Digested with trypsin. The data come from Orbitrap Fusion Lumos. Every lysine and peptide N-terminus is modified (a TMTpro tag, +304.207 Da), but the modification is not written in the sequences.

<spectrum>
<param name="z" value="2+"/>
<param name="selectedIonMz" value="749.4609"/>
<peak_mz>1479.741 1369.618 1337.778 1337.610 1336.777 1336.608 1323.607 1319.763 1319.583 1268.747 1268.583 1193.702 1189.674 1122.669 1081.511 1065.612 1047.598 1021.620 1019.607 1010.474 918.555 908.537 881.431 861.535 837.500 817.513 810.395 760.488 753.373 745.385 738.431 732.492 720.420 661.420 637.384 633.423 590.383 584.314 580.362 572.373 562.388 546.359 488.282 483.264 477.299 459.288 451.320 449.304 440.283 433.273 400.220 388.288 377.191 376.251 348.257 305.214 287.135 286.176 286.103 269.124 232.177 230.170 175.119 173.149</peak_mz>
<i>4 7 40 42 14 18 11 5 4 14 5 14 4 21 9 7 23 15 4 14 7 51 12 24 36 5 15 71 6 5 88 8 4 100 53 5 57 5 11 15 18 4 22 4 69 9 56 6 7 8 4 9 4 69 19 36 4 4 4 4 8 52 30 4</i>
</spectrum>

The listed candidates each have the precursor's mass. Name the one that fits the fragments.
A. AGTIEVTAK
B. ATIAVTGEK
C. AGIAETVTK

B fits best.

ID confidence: confident
Interpreted peaks: b4 = 661.420, y4 = 738.431, b5 = 760.488, b2 = 477.299, b1 = 376.251, b3 = 590.383, y1 = 451.320, y3 = 637.384, y6 = 908.537, y5 = 837.500, intact tag = 305.214, b6 = 861.535, b8 = 1047.598, y8 = 1122.669, a1 = 348.257, a3 = 562.388, b3-H2O = 572.373, y7 = 1021.620, y2 = 580.362, b2-H2O = 459.288, a5 = 732.492, b7 = 918.555, a2 = 449.304, a4 = 633.423, y4-H2O = 720.420, a8 = 1019.607, int TIA = 286.176